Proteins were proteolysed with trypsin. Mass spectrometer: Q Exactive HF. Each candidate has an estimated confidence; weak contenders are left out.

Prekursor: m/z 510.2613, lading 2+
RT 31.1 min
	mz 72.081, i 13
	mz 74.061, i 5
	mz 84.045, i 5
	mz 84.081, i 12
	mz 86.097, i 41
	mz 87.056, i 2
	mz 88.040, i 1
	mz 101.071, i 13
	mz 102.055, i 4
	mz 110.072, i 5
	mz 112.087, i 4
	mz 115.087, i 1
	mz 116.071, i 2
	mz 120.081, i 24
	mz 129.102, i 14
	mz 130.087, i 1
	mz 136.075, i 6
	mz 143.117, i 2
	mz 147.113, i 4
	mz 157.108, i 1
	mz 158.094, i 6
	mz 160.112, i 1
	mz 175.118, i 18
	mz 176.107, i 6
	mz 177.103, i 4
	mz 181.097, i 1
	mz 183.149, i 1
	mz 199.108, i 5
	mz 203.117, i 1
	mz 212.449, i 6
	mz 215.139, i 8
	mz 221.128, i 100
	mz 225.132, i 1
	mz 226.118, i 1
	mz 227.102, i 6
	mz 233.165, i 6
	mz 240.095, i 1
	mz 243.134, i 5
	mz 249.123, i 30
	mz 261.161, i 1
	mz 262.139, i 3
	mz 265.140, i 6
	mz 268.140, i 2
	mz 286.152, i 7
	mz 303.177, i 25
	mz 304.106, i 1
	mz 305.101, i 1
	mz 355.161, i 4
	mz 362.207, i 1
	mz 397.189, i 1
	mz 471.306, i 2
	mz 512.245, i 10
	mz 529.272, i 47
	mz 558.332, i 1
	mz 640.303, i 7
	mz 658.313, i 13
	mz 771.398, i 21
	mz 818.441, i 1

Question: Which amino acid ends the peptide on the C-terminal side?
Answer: That is arginine (R).

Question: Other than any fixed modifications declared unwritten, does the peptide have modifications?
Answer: No.

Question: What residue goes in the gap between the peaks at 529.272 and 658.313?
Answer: The step is 129.041; glutamate (E) has residue mass 129.043 and matches it.

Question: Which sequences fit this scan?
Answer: {"TFIEPEQR": "99%"}

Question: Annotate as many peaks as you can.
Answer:
ion	m/z
y_1+	175.118
y_2+	303.177
y_4+	529.272
y_4++	265.140
y_5+	658.313
y_6+	771.398
b_2+	249.123
b_3+	362.207
y_1-H2O+	157.108
y_1-NH3+	158.094
y_2-NH3+	286.152
y_4-NH3+	512.245
y_5-H2O+	640.303
a_1+	74.061
a_2+	221.128
int EP-CO	199.108
int IE-CO	215.139
int EP	227.102
int FI-CO	233.165
int IE	243.134
int FI	261.161
int PEQ	355.161
Imm-E-H2O	84.045
Imm-L/I	86.097
Imm-Q	101.071
Imm-E	102.055
Imm-R-NH3	112.087
Imm-F	120.081

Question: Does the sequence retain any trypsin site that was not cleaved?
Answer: There are none.

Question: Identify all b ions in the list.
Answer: b2 and b3.